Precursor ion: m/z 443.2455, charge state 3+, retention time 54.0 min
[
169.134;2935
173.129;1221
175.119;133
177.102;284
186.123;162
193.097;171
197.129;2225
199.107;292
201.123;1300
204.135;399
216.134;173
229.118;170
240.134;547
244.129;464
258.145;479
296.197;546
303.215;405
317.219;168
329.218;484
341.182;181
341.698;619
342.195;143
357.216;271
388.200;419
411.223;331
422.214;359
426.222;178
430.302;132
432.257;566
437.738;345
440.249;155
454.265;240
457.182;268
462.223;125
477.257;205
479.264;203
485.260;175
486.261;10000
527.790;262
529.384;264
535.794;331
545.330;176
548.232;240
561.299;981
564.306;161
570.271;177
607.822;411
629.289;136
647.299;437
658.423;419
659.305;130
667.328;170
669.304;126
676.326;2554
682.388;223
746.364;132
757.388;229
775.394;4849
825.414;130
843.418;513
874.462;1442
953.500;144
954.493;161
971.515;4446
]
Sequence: ISGVPVVDEERK
Probability: 99%
Not ruled out: n/a
Modifications: none
Elemental formula: C57H98N16O20
Monoisotopic mass: 1326.7143 Da
Precursor error: +0.3 ppm
Share of listed intensity explained: 84%
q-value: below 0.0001
Measured neutral mass: 1326.715 Da
Assignments: 486.261 = y8^2; 775.394 = y6; 971.515 = y8; 169.134 = internal-VP-28; 676.326 = y5; 197.129 = internal-VP; 874.462 = y7; 201.123 = b2; 173.129 = a2; 561.299 = y4; 432.257 = y3; 240.134 = b3-18; 296.197 = internal-VPV; 329.218 = a4; 258.145 = b3; 244.129 = internal-SGV; 388.200 = y6^2; 607.822 = y11^2; 303.215 = y2; 437.738 = y7^2; 535.794 = y9^2; 411.223 = internal-PVVD; 357.216 = b4; 454.265 = b5; 757.388 = y6-18; 477.257 = y8-18^2; 341.182 = internal-SGVP; 954.493 = y8-17; 564.306 = y10^2; 953.500 = y8-18; 659.305 = y5-17; 669.304 = internal-PVVDEE

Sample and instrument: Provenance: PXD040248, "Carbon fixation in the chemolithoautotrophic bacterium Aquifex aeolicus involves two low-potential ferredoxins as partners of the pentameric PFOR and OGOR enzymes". The sample analysed here came from Aquifex aeolicus. Sample conditions: strain: VF5; material: cells; medium: SME mineral medium with H2/CO2 and thiosulfate; time: late exponential phase; extract: soluble fraction. Proteins were digested with trypsin. The mass spectrometer used was Q Exactive, with HCD as the fragmentation method.